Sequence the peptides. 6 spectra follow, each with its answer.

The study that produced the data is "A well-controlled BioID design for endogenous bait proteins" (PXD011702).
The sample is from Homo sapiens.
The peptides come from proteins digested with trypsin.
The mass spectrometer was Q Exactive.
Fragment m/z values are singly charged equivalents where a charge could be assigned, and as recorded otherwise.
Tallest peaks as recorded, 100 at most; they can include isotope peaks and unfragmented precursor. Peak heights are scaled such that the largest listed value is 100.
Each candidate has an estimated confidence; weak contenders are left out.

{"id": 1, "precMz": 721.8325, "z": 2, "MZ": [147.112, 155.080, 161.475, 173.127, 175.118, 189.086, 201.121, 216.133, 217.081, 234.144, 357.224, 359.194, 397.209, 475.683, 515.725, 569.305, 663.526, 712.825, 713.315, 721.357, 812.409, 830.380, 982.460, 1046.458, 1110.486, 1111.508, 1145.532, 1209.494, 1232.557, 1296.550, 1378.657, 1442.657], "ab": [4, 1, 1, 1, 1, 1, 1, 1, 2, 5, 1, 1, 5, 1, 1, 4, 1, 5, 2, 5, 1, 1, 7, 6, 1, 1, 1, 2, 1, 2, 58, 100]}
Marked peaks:
- y_1, 147.112
- a_2, 173.127
- b_2, 201.121
- y_2-H2O, 216.133
- y_2, 234.144
- b_3, 357.224
- y_3, 397.209
- b_5, 569.305
- parent-H2O++, 712.825
- parent-NH3++, 713.315
- b_7, 830.380
- b_9-CH4SO, 982.460
- b_9, 1046.458
- b_10, 1209.494
- b_11-CH4SO, 1232.557
- b_11, 1296.550
- parent, 1442.657
Plausible peptides:
1. SIRPDNM[+15.9949]SEYSK	0.99
Modified residues: oxidation on M7; Error: -0.2 ppm

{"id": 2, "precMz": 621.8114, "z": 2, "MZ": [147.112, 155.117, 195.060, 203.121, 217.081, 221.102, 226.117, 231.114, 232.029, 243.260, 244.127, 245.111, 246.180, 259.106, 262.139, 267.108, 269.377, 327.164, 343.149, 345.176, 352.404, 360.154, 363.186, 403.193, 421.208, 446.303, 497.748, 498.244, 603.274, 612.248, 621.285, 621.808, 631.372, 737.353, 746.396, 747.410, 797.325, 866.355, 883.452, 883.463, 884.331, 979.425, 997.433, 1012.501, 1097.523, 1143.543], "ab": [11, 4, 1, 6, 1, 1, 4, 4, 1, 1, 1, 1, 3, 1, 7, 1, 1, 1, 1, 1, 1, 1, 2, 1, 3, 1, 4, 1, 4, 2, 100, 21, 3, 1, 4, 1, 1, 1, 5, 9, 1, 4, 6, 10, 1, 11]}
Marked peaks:
- y_1, 147.112
- a_2, 203.121
- b_2, 231.114
- y_2, 246.180
- int(EH), 267.108
- b_3, 360.154
- y_4, 446.303
- y_9-H2O++, 497.748
- y_9-NH3++, 498.244
- b_5, 612.248
- parent++, 621.808
- y_6, 631.372
- y_7, 746.396
- b_7, 797.325
- b_8-H2O, 866.355
- y_8, 883.463
- b_9-H2O, 979.425
- b_9, 997.433
- y_9, 1012.501
- y_10, 1143.543
Plausible peptides:
1. VMEHDGQSLVK	0.99
Modified residues: none; Error: +0.7 ppm; Protein: Protein ITPRID2 (ITPRID2, P28290); Protein positions: 787-797

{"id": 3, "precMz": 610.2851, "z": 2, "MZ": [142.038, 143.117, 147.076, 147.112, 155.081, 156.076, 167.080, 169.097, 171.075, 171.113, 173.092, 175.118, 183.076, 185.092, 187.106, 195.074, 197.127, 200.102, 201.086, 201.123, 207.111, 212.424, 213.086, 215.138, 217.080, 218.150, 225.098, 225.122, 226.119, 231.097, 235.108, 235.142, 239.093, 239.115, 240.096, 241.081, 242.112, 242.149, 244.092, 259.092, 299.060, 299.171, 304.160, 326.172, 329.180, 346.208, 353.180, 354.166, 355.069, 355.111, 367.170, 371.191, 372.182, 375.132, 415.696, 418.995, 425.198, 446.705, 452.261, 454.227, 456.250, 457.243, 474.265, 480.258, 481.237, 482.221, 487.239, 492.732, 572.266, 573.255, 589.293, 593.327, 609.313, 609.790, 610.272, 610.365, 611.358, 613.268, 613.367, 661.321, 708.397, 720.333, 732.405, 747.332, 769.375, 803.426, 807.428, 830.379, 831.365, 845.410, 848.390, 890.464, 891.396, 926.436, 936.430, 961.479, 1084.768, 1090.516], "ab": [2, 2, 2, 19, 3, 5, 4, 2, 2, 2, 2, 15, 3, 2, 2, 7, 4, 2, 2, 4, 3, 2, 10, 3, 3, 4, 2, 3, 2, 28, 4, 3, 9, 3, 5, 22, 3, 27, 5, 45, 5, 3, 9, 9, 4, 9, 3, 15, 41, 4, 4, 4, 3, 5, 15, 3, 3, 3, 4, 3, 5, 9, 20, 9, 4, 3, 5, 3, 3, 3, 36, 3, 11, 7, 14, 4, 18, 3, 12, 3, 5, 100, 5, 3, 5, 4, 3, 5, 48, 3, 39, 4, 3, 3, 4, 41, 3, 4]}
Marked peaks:
- y_1, 147.112
- int(QA), 200.102
- y_2-NH3, 201.123
- y_2, 218.150
- a_2, 231.097
- b_2-H2O, 241.081
- int(LQ), 242.149
- int(DQ), 244.092
- b_2, 259.092
- y_3-NH3, 329.180
- y_3, 346.208
- int(ELQ-H2O), 353.180
- b_3-H2O, 354.166
- int(ELQ), 371.191
- int(QMD), 375.132
- y_7-H2O++, 415.696
- y_4-NH3, 457.243
- y_4, 474.265
- y_8++, 481.237
- b_4-H2O, 482.221
- y_5-NH3, 572.266
- y_5, 589.293
- b_5-H2O, 613.268
- y_6, 720.333
- y_7-H2O, 830.379
- y_7-NH3, 831.365
- y_7, 848.390
- y_8, 961.479
- y_9, 1090.516
Plausible peptides:
1. EELQMDQQAK	0.99
Modified residues: none; Error: +0.5 ppm; Protein: Golgin subfamily A member 4 (GOLGA4, Q13439); Protein positions: 194-203

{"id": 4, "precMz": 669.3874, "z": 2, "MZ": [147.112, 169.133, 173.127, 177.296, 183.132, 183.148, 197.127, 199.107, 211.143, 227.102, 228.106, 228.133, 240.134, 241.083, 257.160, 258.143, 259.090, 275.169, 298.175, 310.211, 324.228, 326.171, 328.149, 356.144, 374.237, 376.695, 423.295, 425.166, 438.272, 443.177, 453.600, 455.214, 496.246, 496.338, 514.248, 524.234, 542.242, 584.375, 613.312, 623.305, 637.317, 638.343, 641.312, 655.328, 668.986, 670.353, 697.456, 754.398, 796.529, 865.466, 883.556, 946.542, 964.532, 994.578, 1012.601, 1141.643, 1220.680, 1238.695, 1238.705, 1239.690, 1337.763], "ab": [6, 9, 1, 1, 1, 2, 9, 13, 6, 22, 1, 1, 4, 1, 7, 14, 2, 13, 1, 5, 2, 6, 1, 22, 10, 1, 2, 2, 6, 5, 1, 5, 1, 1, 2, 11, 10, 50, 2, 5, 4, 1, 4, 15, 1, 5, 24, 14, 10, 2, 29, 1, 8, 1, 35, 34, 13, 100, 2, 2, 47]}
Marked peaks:
- y_1, 147.112
- a_2, 169.133
- int(LP-CO), 183.148
- b_2, 197.127
- int(PE-CO), 199.107
- int(LP), 211.143
- int(PE), 227.102
- int(PE) isotope, 228.106
- int(VQ), 228.133
- int(EE-H2O), 241.083
- y_2-H2O, 257.160
- y_2-NH3, 258.143
- int(EE), 259.090
- y_2, 275.169
- a_3, 298.175
- int(VLP), 310.211
- int(LPL), 324.228
- b_3, 326.171
- int(PEE), 356.144
- y_3, 374.237
- int(VLPL), 423.295
- int(PLVQ), 438.272
- int(PEES), 443.177
- b_4, 455.214
- a_5, 514.248
- b_5-H2O, 524.234
- b_5, 542.242
- y_5, 584.375
- b_6-H2O, 623.305
- b_6, 641.312
- int(PEESVL), 655.328
- y_6, 697.456
- b_7, 754.398
- y_7, 796.529
- y_8, 883.556
- b_9, 964.532
- y_9-H2O, 994.578
- y_9, 1012.601
- y_10, 1141.643
- y_11-H2O, 1220.680
- y_11, 1238.695
- y_11 isotope, 1239.690
- parent, 1337.763
Plausible peptides:
1. VPEESVLPLVQK	0.99
Modified residues: none; Error: +0.0 ppm; Protein: Apoptotic chromatin condensation inducer in the nucleus (ACIN1, Q9UKV3); Protein positions: 495-506

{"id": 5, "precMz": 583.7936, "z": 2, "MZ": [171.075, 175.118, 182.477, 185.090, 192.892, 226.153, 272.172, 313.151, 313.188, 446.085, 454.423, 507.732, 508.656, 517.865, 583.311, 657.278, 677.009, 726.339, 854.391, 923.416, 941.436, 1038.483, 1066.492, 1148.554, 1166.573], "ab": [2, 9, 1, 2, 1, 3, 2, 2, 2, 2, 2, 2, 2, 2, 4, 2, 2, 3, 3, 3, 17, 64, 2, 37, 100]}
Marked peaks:
- y_1, 175.118
- b_2, 226.153
- y_5++, 313.151
- b_3, 313.188
- y_6, 726.339
- y_7, 854.391
- y_8-H2O, 923.416
- y_8, 941.436
- y_9, 1038.483
- parent, 1166.573
Plausible peptides:
1. KPSQTASYER	0.99
Modified residues: none; Error: -0.1 ppm; Protein: RelA-associated inhibitor (PPP1R13L, Q8WUF5); Protein positions: 262-271

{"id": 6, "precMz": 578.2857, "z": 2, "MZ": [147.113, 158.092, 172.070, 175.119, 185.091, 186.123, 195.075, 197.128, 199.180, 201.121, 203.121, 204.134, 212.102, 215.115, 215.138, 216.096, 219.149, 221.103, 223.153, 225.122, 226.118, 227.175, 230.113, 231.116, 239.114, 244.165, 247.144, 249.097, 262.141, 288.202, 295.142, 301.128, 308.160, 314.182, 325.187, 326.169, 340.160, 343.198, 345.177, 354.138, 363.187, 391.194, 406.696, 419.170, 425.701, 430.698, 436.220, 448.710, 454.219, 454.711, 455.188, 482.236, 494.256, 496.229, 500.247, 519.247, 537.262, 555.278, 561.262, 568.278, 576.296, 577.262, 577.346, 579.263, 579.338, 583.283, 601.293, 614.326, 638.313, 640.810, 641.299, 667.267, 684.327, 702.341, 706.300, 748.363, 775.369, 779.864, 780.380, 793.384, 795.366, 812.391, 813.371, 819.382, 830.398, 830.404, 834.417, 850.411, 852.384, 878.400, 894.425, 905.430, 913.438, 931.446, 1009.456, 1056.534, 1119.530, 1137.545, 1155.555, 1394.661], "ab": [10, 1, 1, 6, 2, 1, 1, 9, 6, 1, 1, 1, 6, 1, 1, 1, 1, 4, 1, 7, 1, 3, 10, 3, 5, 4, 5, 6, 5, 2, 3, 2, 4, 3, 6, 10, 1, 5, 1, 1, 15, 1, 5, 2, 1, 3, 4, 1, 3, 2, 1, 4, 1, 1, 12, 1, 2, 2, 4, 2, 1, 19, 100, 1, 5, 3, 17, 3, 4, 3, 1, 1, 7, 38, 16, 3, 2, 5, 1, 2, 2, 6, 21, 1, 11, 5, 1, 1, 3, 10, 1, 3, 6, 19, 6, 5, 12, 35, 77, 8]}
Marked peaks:
- y_1, 147.113
- a_2, 197.128
- int(TQ-H2O), 212.102
- int(LT), 215.138
- int(TH-H2O), 221.103
- b_2, 225.122
- int(TQ), 230.113
- int(TQ) isotope, 231.116
- int(TH), 239.114
- y_2, 262.141
- b_3-H2O, 308.160
- int(LTQ-H2O), 325.187
- b_3, 326.169
- int(TTH), 340.160
- int(LTQ), 343.198
- y_3-H2O, 345.177
- int(HTD), 354.138
- y_3, 363.187
- y_7-H2O++, 406.696
- b_4-H2O, 436.220
- int(THTD), 455.188
- y_4-H2O, 482.236
- b_9-H2O++, 496.229
- y_4, 500.247
- b_5-H2O, 537.262
- b_5, 555.278
- y_5-H2O, 583.283
- y_5, 601.293
- b_6-H2O, 638.313
- y_6-H2O, 684.327
- y_6, 702.341
- b_7-H2O, 775.369
- b_7, 793.384
- y_7-H2O, 812.391
- y_7-NH3, 813.371
- y_7, 830.398
- b_8, 894.425
- y_8-H2O, 913.438
- y_8, 931.446
- b_9, 1009.456
- parent, 1155.555
Plausible peptides:
1. [-17.0265]-QLTQTTHTDK	0.99
Modified residues: cyclisation to pyroglutamate on the N-terminus; Error: +0.1 ppm; Protein: Proliferation marker protein Ki-67 (MKI67, P46013); Protein positions: 2139-2148